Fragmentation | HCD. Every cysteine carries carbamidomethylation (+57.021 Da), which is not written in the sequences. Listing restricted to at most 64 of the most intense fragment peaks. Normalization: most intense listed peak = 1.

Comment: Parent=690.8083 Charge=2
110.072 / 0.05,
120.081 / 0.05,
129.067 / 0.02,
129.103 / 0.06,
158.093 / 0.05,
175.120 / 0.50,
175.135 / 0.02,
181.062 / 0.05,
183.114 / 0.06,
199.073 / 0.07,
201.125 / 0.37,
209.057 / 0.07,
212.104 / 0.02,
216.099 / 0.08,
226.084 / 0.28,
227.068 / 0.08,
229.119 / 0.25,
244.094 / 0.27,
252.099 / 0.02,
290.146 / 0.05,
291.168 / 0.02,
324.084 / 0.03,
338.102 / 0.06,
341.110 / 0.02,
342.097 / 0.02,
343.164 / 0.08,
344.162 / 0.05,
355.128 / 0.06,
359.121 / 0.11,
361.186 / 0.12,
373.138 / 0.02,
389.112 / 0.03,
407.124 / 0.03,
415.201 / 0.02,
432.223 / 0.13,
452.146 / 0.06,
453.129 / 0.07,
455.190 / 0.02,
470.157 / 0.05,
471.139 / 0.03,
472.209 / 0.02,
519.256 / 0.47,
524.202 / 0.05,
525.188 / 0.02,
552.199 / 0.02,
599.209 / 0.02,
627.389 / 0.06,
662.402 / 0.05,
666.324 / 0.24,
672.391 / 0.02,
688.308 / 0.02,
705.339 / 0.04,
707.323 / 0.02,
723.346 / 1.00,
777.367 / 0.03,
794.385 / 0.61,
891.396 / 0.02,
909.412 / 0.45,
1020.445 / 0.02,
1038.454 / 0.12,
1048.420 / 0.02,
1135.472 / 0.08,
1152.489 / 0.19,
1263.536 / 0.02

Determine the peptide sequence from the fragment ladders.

Precursor m/z 690.8083 at 2+ works out to 1379.602 Da neutral mass.

y series, C-terminal residue first, counted from water plus a proton (19.018):
y1 175.120: +156.102 = R
y2 290.146: +115.026 = D
y3 361.186: +71.040 = A
y4 432.223: +71.037 = A
y5 519.256: +87.033 = S
y6 666.324: +147.068 = F
y7 723.346: +57.022 = G
y8 794.385: +71.039 = A
y9 909.412: +115.027 = D
y10 1038.454: +129.042 = E
y11 1152.489: +114.035 = N
End of the y ladder to MH+: 228.12 = a gap, perhaps D + L/I, or E + V

b ladder, read from the N-terminal end, beginning with a proton (1.007):
b2 229.119: +228.112 = a gap, perhaps D + L/I, or E + V, or M + P
b3 343.164: +114.045 = N
b4 472.209: +129.045 = E

That gives {228.112}NEDAGFSAADR; these steps do not settle the rest.

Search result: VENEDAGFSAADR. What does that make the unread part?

228.112 Da is VE, whose residues add up to 228.111.
The whole peptide comes to 1379.595 Da, against 1379.602 measured.

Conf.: 99%
Annotation: 120.081 is imm(F) | 129.067 is int. AG | 158.093 is y1-NH3 | 175.120 is y1 | 201.125 is a2 | 216.099 is int. EN-CO | 226.084 is int. EN-H2O | 229.119 is b2 | 244.094 is int. EN | 290.146 is y2 | 341.110 is int. NED-H2O | 343.164 is b3 | 344.162 is y3-NH3 | 355.128 is int. ENE-H2O | 359.121 is int. NED | 361.186 is y3 | 373.138 is int. ENE | 415.201 is y4-NH3 | 432.223 is y4 | 472.209 is b4 | 519.256 is y5 | 666.324 is y6 | 705.339 is y7-H2O | 723.346 is y7 | 794.385 is y8 | 891.396 is y9-H2O | 909.412 is y9 | 1038.454 is y10 | 1135.472 is y11-NH3 | 1152.489 is y11 | 1263.536 is y12-H2O